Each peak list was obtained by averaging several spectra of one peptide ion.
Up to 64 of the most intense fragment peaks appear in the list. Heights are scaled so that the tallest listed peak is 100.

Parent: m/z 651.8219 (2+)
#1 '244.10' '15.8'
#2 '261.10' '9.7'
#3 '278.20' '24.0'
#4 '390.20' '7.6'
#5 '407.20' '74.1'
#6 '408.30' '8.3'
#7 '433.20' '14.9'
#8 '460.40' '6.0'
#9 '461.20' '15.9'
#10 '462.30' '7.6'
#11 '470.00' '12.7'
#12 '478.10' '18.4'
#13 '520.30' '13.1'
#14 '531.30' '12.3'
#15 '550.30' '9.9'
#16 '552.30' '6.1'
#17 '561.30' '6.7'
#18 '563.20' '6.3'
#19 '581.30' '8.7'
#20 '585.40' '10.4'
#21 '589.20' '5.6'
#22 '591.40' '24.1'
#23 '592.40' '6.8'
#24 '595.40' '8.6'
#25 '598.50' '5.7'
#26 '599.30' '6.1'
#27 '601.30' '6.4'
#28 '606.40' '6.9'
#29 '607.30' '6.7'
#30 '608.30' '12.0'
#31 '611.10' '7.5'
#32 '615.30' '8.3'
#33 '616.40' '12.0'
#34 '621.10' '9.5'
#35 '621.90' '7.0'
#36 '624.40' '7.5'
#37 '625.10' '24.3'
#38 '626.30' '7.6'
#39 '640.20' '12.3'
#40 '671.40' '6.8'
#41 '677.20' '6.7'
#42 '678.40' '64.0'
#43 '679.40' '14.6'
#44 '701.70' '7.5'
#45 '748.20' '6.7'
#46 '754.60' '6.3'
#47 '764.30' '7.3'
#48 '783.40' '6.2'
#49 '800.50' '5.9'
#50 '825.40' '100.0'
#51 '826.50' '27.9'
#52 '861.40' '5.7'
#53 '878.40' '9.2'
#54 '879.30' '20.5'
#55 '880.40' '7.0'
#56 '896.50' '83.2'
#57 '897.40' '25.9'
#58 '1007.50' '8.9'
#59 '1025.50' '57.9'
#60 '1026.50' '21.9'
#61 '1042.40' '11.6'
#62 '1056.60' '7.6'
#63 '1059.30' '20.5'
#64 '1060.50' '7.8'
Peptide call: YNEAFSAIYPK (0.99)
Modified residues: none
Calculated monoisotopic mass: 1301.6292 Da
From protein: Thioesterase 1/protease 1/lysophospholipase L1 (tesA, P0ADA1)
Protein positions: 143-153
Taxon: Escherichia coli
Fragment matches: 825.40 is y7; 896.50 is y8; 407.20 is y3 or b3; 678.40 is y6; 1025.50 is y9; 826.50 is y7 M+1; 897.40 is y8 M+1; 625.10 is b5; 591.40 is y5; 278.20 is b2; 1026.50 is y9 M+1; 879.30 is b8-NH3 or y8-NH3; 1059.30 is b9; 478.10 is b4; 461.20 is b4-NH3; 244.10 is y2; 679.40 is y6 M+1; 520.30 is y4; 608.30 is b5-NH3; 1042.40 is b9-NH3; 261.10 is b2-NH3; 878.40 is b8-H2O or y8-H2O; 1007.50 is y9-H2O; 1060.50 is b9 M+1; 592.40 is y5 M+1; 783.40 is b7

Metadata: Organism(s): Escherichia coli. Acquired with CID fragmentation. Fragment masses are of low resolution, good to about 0.5 m/z.